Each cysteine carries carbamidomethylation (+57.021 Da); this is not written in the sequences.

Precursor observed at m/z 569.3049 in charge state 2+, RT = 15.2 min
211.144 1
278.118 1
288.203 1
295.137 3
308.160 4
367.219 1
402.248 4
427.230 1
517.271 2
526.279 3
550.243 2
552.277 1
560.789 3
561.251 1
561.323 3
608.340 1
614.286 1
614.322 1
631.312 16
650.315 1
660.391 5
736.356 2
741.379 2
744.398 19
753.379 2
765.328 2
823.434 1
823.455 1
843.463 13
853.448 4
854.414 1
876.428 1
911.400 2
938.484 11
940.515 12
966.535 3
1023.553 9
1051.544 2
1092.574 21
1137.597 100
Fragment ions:
* 288.203 = y2
* 402.248 = y3
* 517.271 = y4
* 631.312 = y5
* 744.398 = y6
* 843.463 = y7
* 940.515 = y8
* 1023.553 = y9
* 295.137 = b3
* 736.356 = b7
* 614.286 = y5-NH3
* 560.789 = parent-NH3++
* 1137.597 = parent
Proposed peptide: NT(-18.01)PVLNDNLR
Reliability: strong, 90%
Mods: dehydration on T2
Molecular formula: C48H80N16O16
Calculated monoisotopic mass: 1136.5938 Da
Error: +1.3 ppm
Intensity explained: 69%
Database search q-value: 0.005
Organism: Akkermansia muciniphila
Neutral mass: 1136.595 Da

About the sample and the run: Species: Akkermansia muciniphila ATCC BAA-835. Recorded for this sample: strain: ATCC BAA-835; treatment: monoculture; medium: BHI base medium; material: cell pellet; time: 24 h. The enzyme used for digestion was trypsin. The experiment used timsTOF Pro as its mass spectrometer.